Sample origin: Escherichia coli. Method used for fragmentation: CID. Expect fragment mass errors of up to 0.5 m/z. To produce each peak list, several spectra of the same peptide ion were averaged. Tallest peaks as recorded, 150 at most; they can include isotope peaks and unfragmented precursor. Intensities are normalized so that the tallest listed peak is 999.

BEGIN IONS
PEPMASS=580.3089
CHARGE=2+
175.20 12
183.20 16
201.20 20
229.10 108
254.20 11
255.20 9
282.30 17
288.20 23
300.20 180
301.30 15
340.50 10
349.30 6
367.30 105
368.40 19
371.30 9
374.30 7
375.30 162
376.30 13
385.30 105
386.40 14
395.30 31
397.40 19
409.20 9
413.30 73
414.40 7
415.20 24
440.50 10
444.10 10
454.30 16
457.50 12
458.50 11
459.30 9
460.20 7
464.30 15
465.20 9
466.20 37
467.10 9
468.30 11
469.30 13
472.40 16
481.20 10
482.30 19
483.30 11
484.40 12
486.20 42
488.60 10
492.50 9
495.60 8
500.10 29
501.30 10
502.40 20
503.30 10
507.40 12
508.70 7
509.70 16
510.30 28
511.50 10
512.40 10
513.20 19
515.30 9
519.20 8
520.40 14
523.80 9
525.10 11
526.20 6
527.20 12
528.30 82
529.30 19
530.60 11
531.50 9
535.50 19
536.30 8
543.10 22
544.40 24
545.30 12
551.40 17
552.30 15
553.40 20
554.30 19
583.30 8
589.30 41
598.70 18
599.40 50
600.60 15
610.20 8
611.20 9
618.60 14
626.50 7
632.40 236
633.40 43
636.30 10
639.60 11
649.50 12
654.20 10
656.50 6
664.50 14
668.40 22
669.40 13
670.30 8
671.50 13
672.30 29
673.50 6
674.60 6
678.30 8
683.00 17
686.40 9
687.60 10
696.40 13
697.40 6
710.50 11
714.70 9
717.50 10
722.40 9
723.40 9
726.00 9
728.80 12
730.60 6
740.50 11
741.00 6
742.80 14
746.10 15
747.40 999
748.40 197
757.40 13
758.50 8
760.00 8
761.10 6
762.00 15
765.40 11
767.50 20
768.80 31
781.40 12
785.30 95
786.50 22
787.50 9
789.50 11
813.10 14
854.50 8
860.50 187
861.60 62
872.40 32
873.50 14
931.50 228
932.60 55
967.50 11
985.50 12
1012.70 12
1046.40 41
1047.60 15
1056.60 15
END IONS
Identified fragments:
m/z 288.20: y2 +IR
m/z 375.30: y3 +S
m/z 632.40: y5 +AW
m/z 747.40: y6 +D
m/z 860.50: y7 +I
m/z 931.50: y8 +A
m/z 466.20: y8²⁺
m/z 229.10: b2 +LD
m/z 300.20: b3 +A
m/z 413.30: b4 +I
m/z 528.30: b5 +D
m/z 599.40: b6 +A
m/z 785.30: b7 +W
m/z 872.40: b8 +S
m/z 544.40: y4-NH3
m/z 395.30: b4-H2O
m/z 510.30: b5-H2O
m/z 201.20: a2
m/z 385.30: a4
m/z 376.30: y3 13C
m/z 414.40: b4 13C
m/z 529.30: b5 13C
m/z 600.60: b6 13C
m/z 633.40: y5 13C
m/z 748.40: y6 13C
m/z 861.60: y7 13C
m/z 873.50: b8 13C
m/z 932.60: y8 13C
Interpretation: LDAIDAWSIR, 99%
Formula: C52H82N14O16 | Matched intensity: 65% | Cleavages seen: 7 of 9 | Source protein: Probable ATP-binding protein YheS (yheS, P63389) | Location: 117-126 | Order taken from the database: L1-D2, I9-R10